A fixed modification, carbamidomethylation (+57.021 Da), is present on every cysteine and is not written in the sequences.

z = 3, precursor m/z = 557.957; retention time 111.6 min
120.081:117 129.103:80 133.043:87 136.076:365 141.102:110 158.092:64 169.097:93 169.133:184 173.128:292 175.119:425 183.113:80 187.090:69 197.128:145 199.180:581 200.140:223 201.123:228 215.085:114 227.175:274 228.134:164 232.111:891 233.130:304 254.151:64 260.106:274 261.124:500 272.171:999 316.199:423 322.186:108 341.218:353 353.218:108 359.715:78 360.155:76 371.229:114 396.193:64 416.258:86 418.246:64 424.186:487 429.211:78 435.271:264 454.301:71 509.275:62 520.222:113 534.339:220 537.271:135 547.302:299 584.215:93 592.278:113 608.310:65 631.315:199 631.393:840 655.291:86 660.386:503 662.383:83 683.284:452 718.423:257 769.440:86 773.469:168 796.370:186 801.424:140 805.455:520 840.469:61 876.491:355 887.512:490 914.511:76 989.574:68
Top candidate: CVPYYLASSPVLFR
Probability: 0.99
Modified residues: only the fixed ones | Elemental formula: C79H118N18O20S | Intensity explained: 55% | Backbone bonds with an ion: 11 of 13 | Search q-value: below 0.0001 | Precursor neutral mass: 1670.849 Da | Residues whose order the peaks leave open: C1-V2, P3-Y4
Marked peaks:
120.081 117 imm(F)
129.103 80 none
133.043 87 a1+
136.076 365 imm(Y)
141.102 110 none
158.092 64 y1-NH3+
169.097 93 none
169.133 184 internal-VP-CO
173.128 292 none
175.119 425 y1+
183.113 80 none
187.090 69 none
197.128 145 internal-VP
199.180 581 none
200.140 223 none
201.123 228 none
215.085 114 none
227.175 274 none
228.134 164 none
232.111 891 a2+
233.130 304 internal-PY-CO
254.151 64 none
260.106 274 b2+
261.124 500 internal-PY
272.171 999 none
316.199 423 y5++
322.186 108 y2+
341.218 353 none
353.218 108 none
359.715 78 y6++
360.155 76 none
371.229 114 none
396.193 64 none
416.258 86 none
418.246 64 y3-NH3+
424.186 487 internal-PYY
429.211 78 none
435.271 264 y3+
454.301 71 none
509.275 62 none
520.222 113 b4+
534.339 220 y4+
537.271 135 internal-PYYL
547.302 299 none
584.215 93 none
592.278 113 none
608.310 65 internal-PYYLA
631.315 199 none
631.393 840 y5+
655.291 86 a5+
660.386 503 none
662.383 83 none
683.284 452 b5+
718.423 257 y6+
769.440 86 none
773.469 168 none
796.370 186 b6+
801.424 140 none
805.455 520 y7+
840.469 61 none
876.491 355 y8+
887.512 490 none
914.511 76 none
989.574 68 y9+

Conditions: The origin of the sample is Nematostella vectensis. Digestion enzyme: trypsin. The measurements used Q Exactive as the mass spectrometer and HCD for fragmentation.